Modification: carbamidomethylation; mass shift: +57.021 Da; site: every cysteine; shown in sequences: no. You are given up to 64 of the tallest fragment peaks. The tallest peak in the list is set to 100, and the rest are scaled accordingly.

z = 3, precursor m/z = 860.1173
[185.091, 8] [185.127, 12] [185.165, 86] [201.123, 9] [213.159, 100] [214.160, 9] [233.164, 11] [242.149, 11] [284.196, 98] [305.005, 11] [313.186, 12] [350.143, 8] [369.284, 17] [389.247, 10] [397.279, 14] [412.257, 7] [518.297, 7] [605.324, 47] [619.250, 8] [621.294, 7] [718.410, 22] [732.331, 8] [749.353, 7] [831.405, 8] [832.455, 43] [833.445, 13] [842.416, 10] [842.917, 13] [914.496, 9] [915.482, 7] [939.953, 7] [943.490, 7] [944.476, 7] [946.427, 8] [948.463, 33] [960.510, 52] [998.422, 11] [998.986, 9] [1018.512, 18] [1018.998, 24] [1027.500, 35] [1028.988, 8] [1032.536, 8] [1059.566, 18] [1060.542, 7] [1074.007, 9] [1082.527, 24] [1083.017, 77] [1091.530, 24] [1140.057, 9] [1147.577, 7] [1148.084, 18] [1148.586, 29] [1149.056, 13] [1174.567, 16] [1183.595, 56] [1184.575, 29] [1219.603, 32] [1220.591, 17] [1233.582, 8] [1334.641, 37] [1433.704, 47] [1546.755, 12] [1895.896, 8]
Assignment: IVAIQGTPDHIVDCVQNISETLR
Match confidence: 0.99
Precursor error: +3.1 ppm; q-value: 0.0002; Measured neutral mass: 2577.330 Da; Order not fixed by the main ion series: I1-V2, P8-D9, T21-R23
Peak identities: 185.127: int. AI; 185.165: a2; 201.123: int. IS; 213.159: b2; 242.149: int. IQ; 284.196: b3; 313.186: int. AIQ; 350.143: int. PDH; 369.284: a4; 389.247: y3; 397.279: b4; 412.257: int. VAIQ; 518.297: y4; 605.324: y5; 718.410: y6; 832.455: y7; 842.416: y14(2+); 842.917: y14(2+)+i; 939.953: y16-NH3(2+); 943.490: y8-NH3; 948.463: y16(2+); 960.510: y8; 998.986: y17(2+); 1018.512: y18-H2O(2+); 1018.998: y18-NH3(2+); 1027.500: y18(2+); 1032.536: b10; 1059.566: y9; 1082.527: y19-H2O(2+); 1083.017: y19-NH3(2+); 1091.530: y19(2+); 1148.084: y20(2+); 1148.586: y20(2+)+i; 1174.567: y21-H2O(2+); 1183.595: y21(2+); 1219.603: y10; 1334.641: y11; 1433.704: y12; 1895.896: y16

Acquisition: Digestion of the proteins employed trypsin. Peptides were fragmented with HCD and the spectra were recorded on Q Exactive HF-X.